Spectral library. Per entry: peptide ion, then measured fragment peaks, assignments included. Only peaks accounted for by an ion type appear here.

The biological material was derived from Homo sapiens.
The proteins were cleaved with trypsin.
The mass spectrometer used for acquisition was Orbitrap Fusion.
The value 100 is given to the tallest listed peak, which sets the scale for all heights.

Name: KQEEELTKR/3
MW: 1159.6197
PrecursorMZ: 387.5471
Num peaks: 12
120.0812 11 b2-H2O²⁺
158.0927 11 y1-NH3
175.1195 100 y1
303.2153 20 y2
369.1800 12 b3-NH3
379.2190 19 y6-H2O²⁺
404.2643 59 y3
507.7685 13 y8-H2O²⁺
508.2685 13 y8-H2O²⁺ isotope
517.3483 18 y4
646.3940 12 y5
775.4360 18 y6
Match confidence: 99%